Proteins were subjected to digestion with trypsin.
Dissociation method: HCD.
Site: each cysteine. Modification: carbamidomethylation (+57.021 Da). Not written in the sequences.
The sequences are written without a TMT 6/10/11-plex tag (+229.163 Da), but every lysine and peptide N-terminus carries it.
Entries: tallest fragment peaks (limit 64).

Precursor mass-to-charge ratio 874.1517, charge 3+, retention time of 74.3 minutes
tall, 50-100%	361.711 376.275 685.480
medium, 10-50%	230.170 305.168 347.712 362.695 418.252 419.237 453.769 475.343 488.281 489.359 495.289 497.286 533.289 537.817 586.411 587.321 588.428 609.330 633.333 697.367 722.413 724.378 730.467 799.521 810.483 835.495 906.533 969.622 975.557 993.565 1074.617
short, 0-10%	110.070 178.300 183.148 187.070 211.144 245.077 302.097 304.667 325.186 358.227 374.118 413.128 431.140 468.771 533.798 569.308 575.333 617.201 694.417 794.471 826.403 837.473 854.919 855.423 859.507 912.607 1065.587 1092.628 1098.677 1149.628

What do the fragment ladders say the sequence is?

Since the precursor at m/z 874.1517 has charge 3+, its neutral mass is 2619.433 Da.

y series, read from the C-terminus, beginning at water plus a proton (19.018):
y1 376.275: +357.257 = K(+229.16)
y2 475.343: +99.068 = V
y3 588.428: +113.085 = L/I
y4 685.480: +97.052 = P
y5 799.521: +114.041 = N
y6 912.607: +113.086 = L/I
y7 969.622: +57.015 = G
y8 1098.677: +129.055 = E
MH+ minus the last y ion: 1521.76 = a gap that this step does not resolve

The b-ion series, read from the N-terminus, with a start of 1.007 (one proton):
b1 358.227: +357.220 = Q with the terminal +229.16
b2 495.289: +137.062 = H
b3 609.330: +114.041 = N
b4 722.413: +113.083 = L/I
b5 835.495: +113.082 = L/I
b6 906.533: +71.038 = A
b7 993.565: +87.032 = S
b8 1092.628: +99.063 = V

b 1092.628 plus y 1098.677 differs from the neutral mass plus two protons by 430.14 = a gap that this step does not resolve

Result: QHNLLASV[gap 430.14]EGLNPLVK, incomplete where a mass is shown. L stands for leucine or isoleucine, which have the same mass.

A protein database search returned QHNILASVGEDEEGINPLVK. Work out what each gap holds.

GEDE accounts for the 430.14 gap (calc. 430.134).
The peptide's calculated mass is 2619.427 Da.

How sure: 99%
Interpreted peaks: {"110.070": "imm. H", "183.148": "int PL-28", "187.070": "int GE", "211.144": "int PL", "230.170": "tag ion", "245.077": "int ED", "302.097": "int GED", "305.168": "b3(2+)", "325.186": "int INP", "358.227": "b1", "361.711": "b4(2+)", "374.118": "int EDE", "376.275": "y1", "418.252": "b5(2+)", "431.140": "int GEDE", "453.769": "b6(2+)", "475.343": "y2", "488.281": "b7-18(2+)", "495.289": "b2", "497.286": "b7(2+)", "537.817": "b8-18(2+)", "575.333": "b9(2+)", "588.428": "y3", "609.330": "b3", "685.480": "y4", "694.417": "a4", "697.367": "b11(2+)", "722.413": "b4", "799.521": "y5", "826.403": "b13(2+)", "835.495": "b5", "854.919": "b14(2+)", "855.423": "b14(2+) M+1", "906.533": "b6", "912.607": "y6", "969.622": "y7", "975.557": "b7-18", "993.565": "b7", "1074.617": "b8-18", "1092.628": "b8", "1098.677": "y8"}